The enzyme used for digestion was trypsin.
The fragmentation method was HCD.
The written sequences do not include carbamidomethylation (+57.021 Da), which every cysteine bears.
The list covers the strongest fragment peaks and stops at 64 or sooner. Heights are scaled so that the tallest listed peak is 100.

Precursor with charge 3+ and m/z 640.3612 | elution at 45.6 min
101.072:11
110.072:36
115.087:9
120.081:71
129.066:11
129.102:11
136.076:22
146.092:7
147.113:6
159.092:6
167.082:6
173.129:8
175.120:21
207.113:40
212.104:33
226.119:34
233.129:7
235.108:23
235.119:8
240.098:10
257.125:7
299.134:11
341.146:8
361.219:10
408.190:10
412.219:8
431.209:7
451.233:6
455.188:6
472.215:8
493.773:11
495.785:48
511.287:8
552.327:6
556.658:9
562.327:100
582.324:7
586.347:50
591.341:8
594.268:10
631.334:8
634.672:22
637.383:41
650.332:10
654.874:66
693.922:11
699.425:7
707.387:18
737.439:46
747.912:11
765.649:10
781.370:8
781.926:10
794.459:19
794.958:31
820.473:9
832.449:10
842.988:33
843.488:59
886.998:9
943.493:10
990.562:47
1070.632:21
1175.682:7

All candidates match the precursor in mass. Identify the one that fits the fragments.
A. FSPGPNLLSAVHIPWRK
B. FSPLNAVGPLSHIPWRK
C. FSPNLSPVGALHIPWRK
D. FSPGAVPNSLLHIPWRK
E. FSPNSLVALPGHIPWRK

Answer: E, FSPNSLVALPGHIPWRK.

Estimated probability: 0.99
What each peak is: 110.072 imm. H | 120.081 imm. F | 129.102 y1-H2O | 147.113 y1 | 159.092 imm. W | 207.113 a2 | 212.104 int. PN | 235.108 b2 | 299.134 int. SPN | 412.219 int. PNSL | 495.785 y8(2+) | 511.287 int. PNSLV | 552.327 y9(2+) | 562.327 y15(3+) | 582.324 int. PNSLVA | 586.347 y4 | 591.341 y16(3+) | 637.383 y11(2+) | 693.922 y12(2+) | 699.425 y5 | 737.439 y13(2+) | 794.459 y14(2+) | 794.958 y14(2+)+i | 842.988 y15(2+) | 843.488 y15(2+)+i | 990.562 y8